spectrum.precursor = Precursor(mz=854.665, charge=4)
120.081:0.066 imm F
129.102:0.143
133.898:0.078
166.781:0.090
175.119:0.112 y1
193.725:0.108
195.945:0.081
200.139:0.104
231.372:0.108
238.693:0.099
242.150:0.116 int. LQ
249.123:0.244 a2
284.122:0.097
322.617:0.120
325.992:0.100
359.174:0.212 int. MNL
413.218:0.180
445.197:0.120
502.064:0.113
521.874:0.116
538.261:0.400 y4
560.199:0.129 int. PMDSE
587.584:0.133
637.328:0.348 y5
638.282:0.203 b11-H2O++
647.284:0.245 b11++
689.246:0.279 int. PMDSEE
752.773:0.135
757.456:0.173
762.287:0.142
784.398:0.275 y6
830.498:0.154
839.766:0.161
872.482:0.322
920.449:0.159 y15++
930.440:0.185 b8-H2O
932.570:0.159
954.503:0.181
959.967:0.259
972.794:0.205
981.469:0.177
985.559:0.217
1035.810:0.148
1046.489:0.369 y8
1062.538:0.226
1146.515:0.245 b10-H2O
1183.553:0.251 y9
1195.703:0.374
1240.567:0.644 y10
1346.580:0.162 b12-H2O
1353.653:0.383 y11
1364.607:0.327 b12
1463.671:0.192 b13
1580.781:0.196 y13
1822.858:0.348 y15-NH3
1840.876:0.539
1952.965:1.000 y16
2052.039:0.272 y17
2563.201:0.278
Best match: EFSLKPMDSEEAVLQMNLLGHDFFVFTDR - strong, 90%
Modified residues: none
Share of listed intensity explained: 57%
Bonds covered: 13 of 28
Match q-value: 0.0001
Source protein: Ribosome hibernation promotion factor (hpf, Q99VM3)
Protein positions: 138-166
Neutral mass: 3414.631 Da

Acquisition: Species: Staphylococcus aureus. Recorded for this sample: extract: insoluble protein fraction, trypsin digest. Protein digestion was performed with trypsin. The experiment used Q Exactive as its mass spectrometer.